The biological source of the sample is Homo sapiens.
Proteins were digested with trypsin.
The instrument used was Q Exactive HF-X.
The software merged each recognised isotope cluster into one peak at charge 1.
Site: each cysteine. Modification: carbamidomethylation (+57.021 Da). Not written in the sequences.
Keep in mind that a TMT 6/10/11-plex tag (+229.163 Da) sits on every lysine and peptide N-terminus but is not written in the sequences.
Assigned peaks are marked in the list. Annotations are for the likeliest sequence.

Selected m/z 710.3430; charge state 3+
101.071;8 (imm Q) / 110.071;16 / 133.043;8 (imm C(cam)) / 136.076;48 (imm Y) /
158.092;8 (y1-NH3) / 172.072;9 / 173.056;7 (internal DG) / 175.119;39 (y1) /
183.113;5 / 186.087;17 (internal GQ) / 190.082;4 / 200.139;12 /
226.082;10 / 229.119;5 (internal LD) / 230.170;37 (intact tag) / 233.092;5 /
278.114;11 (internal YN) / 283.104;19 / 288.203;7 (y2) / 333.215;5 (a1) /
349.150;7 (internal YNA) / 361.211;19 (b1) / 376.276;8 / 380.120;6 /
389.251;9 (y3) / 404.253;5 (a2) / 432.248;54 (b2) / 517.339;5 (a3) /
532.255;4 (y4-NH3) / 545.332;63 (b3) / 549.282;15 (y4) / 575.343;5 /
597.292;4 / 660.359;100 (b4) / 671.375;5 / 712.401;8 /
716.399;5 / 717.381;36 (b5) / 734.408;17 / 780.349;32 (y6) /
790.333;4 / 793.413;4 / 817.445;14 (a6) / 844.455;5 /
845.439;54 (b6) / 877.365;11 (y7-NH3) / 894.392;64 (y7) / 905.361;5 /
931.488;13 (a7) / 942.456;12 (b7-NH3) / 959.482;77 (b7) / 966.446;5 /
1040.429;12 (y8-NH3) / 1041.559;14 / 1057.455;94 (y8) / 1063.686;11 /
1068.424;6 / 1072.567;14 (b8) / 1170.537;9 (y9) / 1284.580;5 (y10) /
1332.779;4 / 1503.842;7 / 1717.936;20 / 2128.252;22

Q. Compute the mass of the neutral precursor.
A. Result 2128.007 Da; calc: (m/z − 1.00728) × 3.

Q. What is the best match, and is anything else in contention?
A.
* MALDGQNIYNACCTLR (very high)

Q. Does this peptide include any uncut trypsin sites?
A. Count: 0.

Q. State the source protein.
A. Polypyrimidine tract-binding protein 3 (PTBP3, O95758), residues 237 to 252.